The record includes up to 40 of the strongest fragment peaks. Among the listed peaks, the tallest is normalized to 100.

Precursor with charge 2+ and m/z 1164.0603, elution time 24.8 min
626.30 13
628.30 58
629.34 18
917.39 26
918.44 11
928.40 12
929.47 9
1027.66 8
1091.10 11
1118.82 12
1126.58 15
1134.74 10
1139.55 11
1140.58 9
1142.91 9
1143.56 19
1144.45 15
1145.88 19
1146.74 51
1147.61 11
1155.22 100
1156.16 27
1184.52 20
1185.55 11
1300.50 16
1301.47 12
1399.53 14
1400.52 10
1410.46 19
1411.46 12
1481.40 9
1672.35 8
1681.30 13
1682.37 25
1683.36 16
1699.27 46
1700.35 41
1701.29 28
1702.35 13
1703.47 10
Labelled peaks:
m/z 628.30: y6
m/z 917.39: y8
m/z 1143.56: y10
m/z 626.30: b6
m/z 1184.52: b12
m/z 1155.22: parent-H2O++
m/z 629.34: y6 isotope
m/z 918.44: y8 isotope
m/z 1144.45: y10 isotope
m/z 1185.55: b12 isotope
Putative peptide: RPVSGEYGPAAVPEC(+57.02)EPGLGER, probability 0.60; or other, probability 0.40

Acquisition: In terms of species, the sample is from Rattus norvegicus. Recorded for this sample: strain: Brown Norway; material: retina. Proteolytic enzyme: trypsin. Instrument used: LTQ Orbitrap Velos. Fragment tolerance: 0.5 m/z.